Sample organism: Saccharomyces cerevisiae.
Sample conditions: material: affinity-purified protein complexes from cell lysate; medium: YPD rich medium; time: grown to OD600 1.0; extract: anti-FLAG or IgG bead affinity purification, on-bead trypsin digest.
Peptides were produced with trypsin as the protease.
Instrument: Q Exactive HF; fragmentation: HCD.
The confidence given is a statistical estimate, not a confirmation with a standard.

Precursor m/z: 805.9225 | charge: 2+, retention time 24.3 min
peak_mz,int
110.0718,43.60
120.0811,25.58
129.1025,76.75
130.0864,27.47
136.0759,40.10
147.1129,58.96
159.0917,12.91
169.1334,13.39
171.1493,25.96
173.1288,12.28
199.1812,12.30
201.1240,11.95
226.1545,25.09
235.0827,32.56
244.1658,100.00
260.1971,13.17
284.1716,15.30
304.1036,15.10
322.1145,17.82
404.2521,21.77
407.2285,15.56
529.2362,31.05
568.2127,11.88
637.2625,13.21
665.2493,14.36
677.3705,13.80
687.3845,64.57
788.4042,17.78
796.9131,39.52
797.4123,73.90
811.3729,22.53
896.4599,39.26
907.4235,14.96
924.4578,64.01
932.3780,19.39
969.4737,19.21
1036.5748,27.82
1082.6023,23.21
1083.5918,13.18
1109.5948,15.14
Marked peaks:
147.1129: y_1 +K
260.1971: y_2 +L
404.2521: y_4 +GS
687.3845: y_6 +PW
1082.6023: y_10
677.3705: y_12^2 +RD
529.2362: b_4
811.3729: b_7 +PAN
924.4578: b_8 +L
129.1025: y_1-H2O
130.0864: y_1-NH3
907.4235: b_8-NH3
896.4599: a_8
796.9131: parent-H2O^2
797.4123: parent-NH3^2
173.1288: internal-SL-CO
201.1240: internal-SL
159.0917: immonium W
Sequence: QERDPANLPWGSLK - 90%
Elemental formula: C71H111N21O22
Explained intensity: 54%
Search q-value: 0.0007
Species: Saccharomyces cerevisiae
Measured neutral mass: 1609.830 Da
Cleavage: one end was not made by the enzyme
Order not shown by the fragments: Q1-E2, R3-D4, P5-N7, P9-W10, G11-S12